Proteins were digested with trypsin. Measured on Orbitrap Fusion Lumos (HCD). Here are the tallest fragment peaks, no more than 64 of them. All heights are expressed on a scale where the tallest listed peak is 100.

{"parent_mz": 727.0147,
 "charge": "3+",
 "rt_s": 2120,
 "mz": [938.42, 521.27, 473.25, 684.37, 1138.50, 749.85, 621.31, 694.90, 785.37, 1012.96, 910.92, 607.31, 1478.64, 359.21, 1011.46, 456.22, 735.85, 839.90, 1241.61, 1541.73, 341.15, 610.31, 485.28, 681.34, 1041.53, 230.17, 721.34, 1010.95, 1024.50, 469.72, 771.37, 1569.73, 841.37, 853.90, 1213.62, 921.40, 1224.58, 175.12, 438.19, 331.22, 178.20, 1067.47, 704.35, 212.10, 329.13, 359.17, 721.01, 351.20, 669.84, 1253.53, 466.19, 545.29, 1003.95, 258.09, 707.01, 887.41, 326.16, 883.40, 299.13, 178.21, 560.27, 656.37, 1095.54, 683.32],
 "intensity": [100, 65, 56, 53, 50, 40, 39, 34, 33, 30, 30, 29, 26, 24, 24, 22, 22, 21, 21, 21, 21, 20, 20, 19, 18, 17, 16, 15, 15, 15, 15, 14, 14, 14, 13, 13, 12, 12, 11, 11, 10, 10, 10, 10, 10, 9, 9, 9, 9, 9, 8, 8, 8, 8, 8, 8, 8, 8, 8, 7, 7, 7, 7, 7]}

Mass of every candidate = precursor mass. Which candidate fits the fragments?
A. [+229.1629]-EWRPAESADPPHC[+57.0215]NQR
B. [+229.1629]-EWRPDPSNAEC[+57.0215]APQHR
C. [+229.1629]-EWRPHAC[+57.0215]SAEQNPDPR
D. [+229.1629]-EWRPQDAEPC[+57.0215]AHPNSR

Selected: D, [+229.1629]-EWRPQDAEPC[+57.0215]AHPNSR. Number of matched b and y ions: 6 for A, 6 for B, 6 for C and 24 for D.

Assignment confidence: 99%
Marked peaks: 175.12 y1; 473.25 y4; 610.31 y5; 681.34 y6; 841.37 y7; 938.42 y8; 469.72 y8++; 1067.47 y9; 1138.50 y10; 1253.53 y11; 1478.64 y13; 910.92 y15++; 359.21 b1; 545.29 b2; 351.20 b3++; 1041.53 b6; 521.27 b6++; 1241.61 b8; 621.31 b8++; 669.84 b9++; 749.85 b10++; 1569.73 b11; 785.37 b11++; 853.90 b12++; 359.17 y3-NH3; 456.22 y4-NH3; 921.40 y8-NH3; 684.37 b3-NH3; 1024.50 b6-NH3; 1095.54 b7-NH3; 1224.58 b8-NH3; 331.22 a1; 1213.62 a8; 1541.73 a11; 721.01 p-H2O+++; 721.34 p-NH3+++; 212.10 internal-PN; 258.09 internal-PC[+57.0215]; 299.13 internal-PNS; 329.13 internal-PC[+57.0215]A; 341.15 internal-PQD; 466.19 internal-PC[+57.0215]AH; 230.17 tag ion